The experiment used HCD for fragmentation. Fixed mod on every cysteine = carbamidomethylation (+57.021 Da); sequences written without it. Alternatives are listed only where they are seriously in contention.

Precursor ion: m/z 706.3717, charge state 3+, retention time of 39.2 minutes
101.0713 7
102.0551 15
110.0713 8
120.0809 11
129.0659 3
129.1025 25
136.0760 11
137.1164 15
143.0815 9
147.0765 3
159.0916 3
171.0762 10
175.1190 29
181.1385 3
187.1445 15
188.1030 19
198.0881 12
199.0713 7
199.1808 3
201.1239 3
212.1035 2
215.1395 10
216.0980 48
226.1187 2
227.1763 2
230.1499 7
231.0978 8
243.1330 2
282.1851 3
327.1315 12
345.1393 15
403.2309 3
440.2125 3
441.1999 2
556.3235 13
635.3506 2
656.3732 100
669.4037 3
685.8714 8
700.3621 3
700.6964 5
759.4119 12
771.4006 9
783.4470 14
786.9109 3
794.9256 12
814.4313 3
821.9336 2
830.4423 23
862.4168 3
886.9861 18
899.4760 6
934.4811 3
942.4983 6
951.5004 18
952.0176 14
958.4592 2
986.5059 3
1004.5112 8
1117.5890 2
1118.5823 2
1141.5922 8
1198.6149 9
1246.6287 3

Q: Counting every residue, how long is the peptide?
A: The peptide has 19 residues.

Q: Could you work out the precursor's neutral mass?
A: A neutral mass of 2116.093 Da follows from (m/z − 1.00728) × 3.

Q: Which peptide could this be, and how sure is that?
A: NTELAAFTKNQKDPGVLDR
Probability: 0.99

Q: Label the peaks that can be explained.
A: 101.0713 [immonium Q], 102.0551 [immonium E], 120.0809 [immonium F], 143.0815 [int. AA], 175.1190 [y1], 188.1030 [a2], 198.0881 [b2-18], 199.0713 [b2-17], 215.1395 [int. EL-28], 216.0980 [b2], 230.1499 [int. TK], 231.0978 [int. TE], 243.1330 [int. EL], 327.1315 [b3-18], 345.1393 [b3], 403.2309 [y3], 440.2125 [b4-18], 441.1999 [b4-17], 635.3506 [y11^2], 656.3732 [y6], 685.8714 [y12^2], 700.3621 [precursor-18^3], 700.6964 [precursor-17^3], 759.4119 [y13^2], 771.4006 [y7], 794.9256 [y14^2], 821.9336 [y15-17^2], 830.4423 [y15^2], 886.9861 [y16^2], 942.4983 [y17-18^2], 951.5004 [y17^2], 1141.5922 [y10]

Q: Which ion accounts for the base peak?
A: m/z 656.3732 corresponds to y6, i.e. the last 6 residues (PGVLDR), charge 1+.